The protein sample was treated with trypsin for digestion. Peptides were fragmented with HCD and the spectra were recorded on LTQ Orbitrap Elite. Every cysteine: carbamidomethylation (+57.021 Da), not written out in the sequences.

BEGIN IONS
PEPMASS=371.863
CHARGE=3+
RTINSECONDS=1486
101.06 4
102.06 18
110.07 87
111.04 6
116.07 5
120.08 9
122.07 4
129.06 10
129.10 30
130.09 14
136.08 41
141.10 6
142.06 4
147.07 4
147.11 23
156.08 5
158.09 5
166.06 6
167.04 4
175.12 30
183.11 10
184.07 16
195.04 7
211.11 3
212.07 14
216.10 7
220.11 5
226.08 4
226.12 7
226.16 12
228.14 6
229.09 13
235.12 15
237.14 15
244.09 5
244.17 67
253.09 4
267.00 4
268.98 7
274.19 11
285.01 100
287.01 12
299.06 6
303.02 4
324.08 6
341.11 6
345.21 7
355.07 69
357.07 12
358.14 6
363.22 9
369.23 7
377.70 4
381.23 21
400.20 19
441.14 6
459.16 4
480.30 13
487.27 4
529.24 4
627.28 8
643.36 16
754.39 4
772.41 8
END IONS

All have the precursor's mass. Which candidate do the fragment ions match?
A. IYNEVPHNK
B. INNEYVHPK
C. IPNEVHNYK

INNEYVHPK (B). Matched b and y ions stand at 1 for A, 7 for B and 1 for C.

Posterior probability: 0.99
Fragment assignments: 110.07 immonium H, 244.17 y2, 136.08 immonium Y, 129.10 y1-H2O, 147.11 y1, 381.23 y3, 400.20 int. YVH, 102.06 immonium E, 643.36 y5, 130.09 y1-NH3, 480.30 y4, 226.16 y2-H2O, 363.22 y3-H2O, 772.41 y6, 358.14 int. NNE, 228.14 b2, 529.24 int. EYVH, 754.39 y6-H2O, 377.70 y6-H2O^2, 211.11 b2-NH3